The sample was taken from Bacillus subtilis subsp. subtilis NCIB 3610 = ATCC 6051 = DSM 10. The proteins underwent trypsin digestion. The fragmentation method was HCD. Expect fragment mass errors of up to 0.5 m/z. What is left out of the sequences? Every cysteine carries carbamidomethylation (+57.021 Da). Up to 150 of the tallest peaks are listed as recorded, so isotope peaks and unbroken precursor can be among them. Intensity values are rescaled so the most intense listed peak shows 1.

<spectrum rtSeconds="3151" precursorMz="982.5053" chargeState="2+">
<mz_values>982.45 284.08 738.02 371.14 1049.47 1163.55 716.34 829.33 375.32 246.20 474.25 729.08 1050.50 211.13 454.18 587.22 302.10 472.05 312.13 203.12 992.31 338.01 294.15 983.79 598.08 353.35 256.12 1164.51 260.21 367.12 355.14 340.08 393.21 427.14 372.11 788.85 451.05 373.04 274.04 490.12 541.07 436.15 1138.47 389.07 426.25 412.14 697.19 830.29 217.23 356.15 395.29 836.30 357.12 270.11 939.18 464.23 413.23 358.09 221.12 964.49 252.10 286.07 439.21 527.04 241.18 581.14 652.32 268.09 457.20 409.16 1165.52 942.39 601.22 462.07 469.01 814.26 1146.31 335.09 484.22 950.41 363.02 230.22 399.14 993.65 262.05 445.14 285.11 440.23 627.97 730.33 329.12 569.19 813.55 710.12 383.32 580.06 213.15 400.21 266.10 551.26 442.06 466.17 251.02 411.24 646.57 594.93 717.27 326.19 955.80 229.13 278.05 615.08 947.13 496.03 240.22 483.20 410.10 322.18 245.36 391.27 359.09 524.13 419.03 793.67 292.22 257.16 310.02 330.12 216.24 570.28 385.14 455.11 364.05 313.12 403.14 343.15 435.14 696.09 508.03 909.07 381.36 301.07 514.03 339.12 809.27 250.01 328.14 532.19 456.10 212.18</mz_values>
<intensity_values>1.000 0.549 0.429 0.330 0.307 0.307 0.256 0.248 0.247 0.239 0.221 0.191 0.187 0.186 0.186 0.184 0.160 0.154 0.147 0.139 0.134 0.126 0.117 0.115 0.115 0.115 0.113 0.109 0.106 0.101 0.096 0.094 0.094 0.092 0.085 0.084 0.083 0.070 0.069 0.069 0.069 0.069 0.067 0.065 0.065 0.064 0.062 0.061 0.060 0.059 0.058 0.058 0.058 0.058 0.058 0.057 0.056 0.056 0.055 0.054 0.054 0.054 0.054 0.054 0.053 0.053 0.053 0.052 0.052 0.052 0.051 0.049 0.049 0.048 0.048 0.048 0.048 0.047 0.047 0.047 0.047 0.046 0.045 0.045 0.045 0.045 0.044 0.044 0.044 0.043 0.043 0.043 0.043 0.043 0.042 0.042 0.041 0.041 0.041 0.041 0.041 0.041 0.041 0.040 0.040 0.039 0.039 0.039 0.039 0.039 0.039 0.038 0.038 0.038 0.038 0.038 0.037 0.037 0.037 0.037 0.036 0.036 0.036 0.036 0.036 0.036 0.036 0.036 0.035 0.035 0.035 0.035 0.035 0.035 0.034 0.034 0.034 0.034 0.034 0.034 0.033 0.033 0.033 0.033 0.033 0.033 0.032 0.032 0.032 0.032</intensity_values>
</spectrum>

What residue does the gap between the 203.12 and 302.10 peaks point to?
The spacing comes out at 98.98. That corresponds to valine (V), residue mass 99.07.

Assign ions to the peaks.
203.12 b2, 229.13 y2-NH3, 246.20 y2, 274.04 a3, 284.08 b3-H2O, 302.10 b3, 371.14 b4-H2O, 372.11 b4-H2O isotope, 375.32 y3, 389.07 b4, 457.20 y4-NH3, 472.05 b5-H2O, 474.25 y4, 490.12 b5, 587.22 b6 or y5, 716.34 y6, 717.27 y6 isotope, 738.02 y13^2, 829.33 y7, 830.29 y7 isotope, 992.31 y8, 1049.47 y9, 1050.50 y9 isotope, 1163.55 y10, 1164.51 y10 isotope

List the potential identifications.
DSVSTPLTNGYIEIVEAR
Match probability: 99%

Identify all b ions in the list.
b2, b3, b4 and b5.

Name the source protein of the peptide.
N-acetyl-alpha-D-glucosaminyl L-malate deacetylase 1 (bshB1, P42981), residues 186 to 203.

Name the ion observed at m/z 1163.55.
At m/z 1163.55 the ion is y10, which denotes the last 10 residues (NGYIEIVEAR), charge 1+.

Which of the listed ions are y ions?
y2, y3, y4, y6, y7, y8, y9, y10 and y13.